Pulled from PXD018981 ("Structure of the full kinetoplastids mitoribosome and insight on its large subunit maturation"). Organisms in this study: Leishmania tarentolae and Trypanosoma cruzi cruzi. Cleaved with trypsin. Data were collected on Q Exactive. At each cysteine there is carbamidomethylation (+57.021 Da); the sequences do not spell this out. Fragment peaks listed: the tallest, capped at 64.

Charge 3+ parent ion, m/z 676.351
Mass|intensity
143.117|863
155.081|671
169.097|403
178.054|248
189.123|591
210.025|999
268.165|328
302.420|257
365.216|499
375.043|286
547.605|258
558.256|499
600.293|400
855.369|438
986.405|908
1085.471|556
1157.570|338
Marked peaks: 189.123 -> y2 | 600.293 -> b6 | 1157.570 -> b11
Call: AGLQTEPTMLDVPAITAEGI
Confidence: 60%
Neutral mass: 2026.031 Da
Likely co-fragmented peptide: GPIVMELDCYR (2+, m/z 676.82): 155.081 -> b2 | 268.165 -> b3 | 855.369 -> y6 | 986.405 -> y7 | 1085.471 -> y8